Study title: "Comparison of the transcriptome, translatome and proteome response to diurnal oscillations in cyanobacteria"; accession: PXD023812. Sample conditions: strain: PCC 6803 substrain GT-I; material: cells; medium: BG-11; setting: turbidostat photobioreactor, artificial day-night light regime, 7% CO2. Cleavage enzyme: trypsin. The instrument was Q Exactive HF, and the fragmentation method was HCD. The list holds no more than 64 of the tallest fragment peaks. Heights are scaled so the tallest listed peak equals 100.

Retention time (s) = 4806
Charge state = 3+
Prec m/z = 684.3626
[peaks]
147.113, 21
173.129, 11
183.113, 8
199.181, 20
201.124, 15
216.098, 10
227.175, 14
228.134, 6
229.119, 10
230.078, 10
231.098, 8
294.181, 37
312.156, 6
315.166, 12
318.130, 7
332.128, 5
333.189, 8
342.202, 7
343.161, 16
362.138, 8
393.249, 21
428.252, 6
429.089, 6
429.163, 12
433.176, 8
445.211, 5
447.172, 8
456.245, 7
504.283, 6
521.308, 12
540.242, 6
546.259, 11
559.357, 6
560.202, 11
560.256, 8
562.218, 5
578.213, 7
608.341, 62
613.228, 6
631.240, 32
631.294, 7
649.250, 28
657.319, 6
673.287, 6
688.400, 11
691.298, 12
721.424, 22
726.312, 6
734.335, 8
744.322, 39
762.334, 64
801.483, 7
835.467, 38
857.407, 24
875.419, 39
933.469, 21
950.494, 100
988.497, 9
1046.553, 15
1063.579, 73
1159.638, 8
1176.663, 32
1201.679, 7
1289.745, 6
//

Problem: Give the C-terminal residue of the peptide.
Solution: The residue is lysine (K).

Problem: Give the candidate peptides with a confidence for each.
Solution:
1. ISETEMAIILDNLSQVFK (0.99)

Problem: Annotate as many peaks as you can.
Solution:
- y1, 147.113
- y2, 294.181
- y3, 393.249
- y4, 521.308
- y5, 608.341
- y6, 721.424
- y7, 835.467
- y8, 950.494
- y9, 1063.579
- y10, 1176.663
- y11, 1289.745
- b2, 201.124
- b5, 560.256
- b6, 691.298
- b7, 762.334
- b8, 875.419
- b9, 988.497
- y4-NH3, 504.283
- y8-NH3, 933.469
- y9-NH3, 1046.553
- y10-NH3, 1159.638
- b2-H2O, 183.113
- b3-H2O, 312.156
- b6-H2O, 673.287
- b7-H2O, 744.322
- b8-H2O, 857.407
- a2, 173.129
- a7, 734.335
- int. II-CO, 199.181
- int. SQ, 216.098
- int. II, 227.175
- int. NL, 228.134
- int. LD, 229.119
- int. DN, 230.078
- int. ET, 231.098
- int. NLS, 315.166
- int. SET, 318.130
- int. EMA, 332.128
- int. ILD, 342.202
- int. LDN, 343.161
- int. TEM, 362.138
- int. LSQV, 428.252
- int. TEMA, 433.176
- int. EMAI, 445.211
- int. SETE, 447.172
- int. ILDN, 456.245

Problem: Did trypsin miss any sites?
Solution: There are none.